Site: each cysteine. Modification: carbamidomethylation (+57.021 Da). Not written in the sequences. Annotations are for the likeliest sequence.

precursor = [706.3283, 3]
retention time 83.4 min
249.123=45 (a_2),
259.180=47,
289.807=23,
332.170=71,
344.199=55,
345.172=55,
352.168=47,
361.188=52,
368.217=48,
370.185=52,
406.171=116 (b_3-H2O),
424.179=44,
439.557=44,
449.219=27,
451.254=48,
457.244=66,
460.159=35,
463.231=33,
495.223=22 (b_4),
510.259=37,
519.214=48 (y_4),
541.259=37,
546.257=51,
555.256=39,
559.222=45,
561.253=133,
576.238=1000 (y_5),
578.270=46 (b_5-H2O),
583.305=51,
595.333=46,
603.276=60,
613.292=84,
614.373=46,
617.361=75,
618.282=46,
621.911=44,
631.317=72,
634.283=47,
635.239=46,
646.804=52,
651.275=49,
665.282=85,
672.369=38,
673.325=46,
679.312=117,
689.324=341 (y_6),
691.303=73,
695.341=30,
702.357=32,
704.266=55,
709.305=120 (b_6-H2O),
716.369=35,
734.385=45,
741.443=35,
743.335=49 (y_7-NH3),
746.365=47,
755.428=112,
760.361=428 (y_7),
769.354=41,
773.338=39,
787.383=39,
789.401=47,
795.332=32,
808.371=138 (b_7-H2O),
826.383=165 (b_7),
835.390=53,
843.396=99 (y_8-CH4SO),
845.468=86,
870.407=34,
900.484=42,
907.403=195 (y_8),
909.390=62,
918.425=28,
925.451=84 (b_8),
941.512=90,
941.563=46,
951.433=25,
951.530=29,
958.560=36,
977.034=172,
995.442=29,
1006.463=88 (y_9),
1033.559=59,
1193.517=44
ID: EFFATMVVDAVM[Oxidation]AIGNDDR - 0.99
Modifications: oxidation on M12
Elemental formula: C91H141N23O31S2
Calculated monoisotopic mass: 2115.9605 Da
Precursor mass error: +1.2 ppm
Matched intensity: 45%
Bonds covered: 9 of 18
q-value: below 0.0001
Organism: Arabidopsis thaliana
Measured neutral mass: 2115.963 Da
Order taken from the database: E1-A4, T5-V7, D9-A10, N16-R19

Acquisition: The sample analysed here came from Arabidopsis thaliana. Enzyme used for proteolysis: trypsin. Acquired on maXis.